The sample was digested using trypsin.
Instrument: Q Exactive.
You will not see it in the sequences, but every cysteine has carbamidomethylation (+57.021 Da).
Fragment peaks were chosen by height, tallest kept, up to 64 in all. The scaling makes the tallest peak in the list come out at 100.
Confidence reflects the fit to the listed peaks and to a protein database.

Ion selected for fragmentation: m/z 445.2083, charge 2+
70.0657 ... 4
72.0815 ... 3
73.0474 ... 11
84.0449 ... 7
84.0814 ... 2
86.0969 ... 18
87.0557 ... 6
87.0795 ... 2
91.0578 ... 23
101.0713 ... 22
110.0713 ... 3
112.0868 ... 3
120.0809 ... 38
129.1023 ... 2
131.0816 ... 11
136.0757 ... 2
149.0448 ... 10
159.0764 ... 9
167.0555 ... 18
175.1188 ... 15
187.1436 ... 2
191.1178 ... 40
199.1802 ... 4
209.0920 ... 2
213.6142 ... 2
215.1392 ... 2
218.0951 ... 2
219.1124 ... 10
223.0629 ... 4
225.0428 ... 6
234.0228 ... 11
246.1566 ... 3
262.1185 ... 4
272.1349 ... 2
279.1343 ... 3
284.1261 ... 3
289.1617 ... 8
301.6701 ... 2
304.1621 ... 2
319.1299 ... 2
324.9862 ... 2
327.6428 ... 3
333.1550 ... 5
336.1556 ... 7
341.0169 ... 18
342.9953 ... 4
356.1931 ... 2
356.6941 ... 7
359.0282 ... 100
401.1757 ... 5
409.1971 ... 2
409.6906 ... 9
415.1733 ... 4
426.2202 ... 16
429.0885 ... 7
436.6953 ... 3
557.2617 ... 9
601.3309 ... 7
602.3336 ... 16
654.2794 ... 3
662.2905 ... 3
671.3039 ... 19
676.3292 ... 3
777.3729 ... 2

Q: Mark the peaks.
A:
* 175.1188 = y1 +R
* 289.1617 = y2 +N
* 426.2202 = y3 +H
* 557.2617 = y4 +M
* 279.1343 = y4^2+
* 671.3039 = y5 +N
* 336.1556 = y5^2+
* 409.6906 = y6^2+ +F
* 219.1124 = b2 +AF
* 333.1550 = b3 +N
* 272.1349 = y2-NH3
* 409.1971 = y3-NH3
* 654.2794 = y5-NH3
* 327.6428 = y5-NH3^2+
* 401.1757 = y6-NH3^2+
* 191.1178 = a2
* 436.6953 = precursor-NH3^2+
* 87.0557 = imm(N)
* 110.0713 = imm(H)
* 112.0868 = imm(R-NH3)
* 120.0809 = imm(F)

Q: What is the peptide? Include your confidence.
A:
#1 AFNMHNR: very high, 99%

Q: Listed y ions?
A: y1, y2, y3, y4, y5 and y6.

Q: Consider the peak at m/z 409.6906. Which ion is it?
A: The annotation at m/z 409.6906 is y6^2+, which stands for the last 6 residues (FNMHNR), charge 2+.